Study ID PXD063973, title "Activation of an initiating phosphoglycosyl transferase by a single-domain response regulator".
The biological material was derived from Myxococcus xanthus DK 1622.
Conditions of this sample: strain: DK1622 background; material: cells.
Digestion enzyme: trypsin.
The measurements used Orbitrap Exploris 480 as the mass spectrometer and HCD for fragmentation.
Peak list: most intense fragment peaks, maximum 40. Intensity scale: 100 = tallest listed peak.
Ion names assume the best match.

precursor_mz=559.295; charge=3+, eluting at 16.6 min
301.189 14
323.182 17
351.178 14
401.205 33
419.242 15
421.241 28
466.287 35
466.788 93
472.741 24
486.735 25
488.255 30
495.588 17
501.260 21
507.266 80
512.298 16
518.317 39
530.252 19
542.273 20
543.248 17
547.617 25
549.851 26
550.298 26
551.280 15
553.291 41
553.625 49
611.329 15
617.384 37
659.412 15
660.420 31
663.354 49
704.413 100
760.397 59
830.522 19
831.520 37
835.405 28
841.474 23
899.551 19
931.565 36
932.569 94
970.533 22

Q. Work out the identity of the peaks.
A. 323.182 [a4], 351.178 [b4], 419.242 [y3], 421.241 [y7^2+], 486.735 [b9^2+], 488.255 [y12^3+], 507.266 [y13^3+], 518.317 [y4], 530.252 [b10^2+], 553.291 [prec-18^3+], 553.625 [prec-17^3+], 617.384 [y5], 663.354 [y11^2+], 704.413 [y6], 760.397 [y13^2+], 835.405 [b8], 841.474 [y7]

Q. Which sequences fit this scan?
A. GVGHNLQEHSVVMIR, probability 99%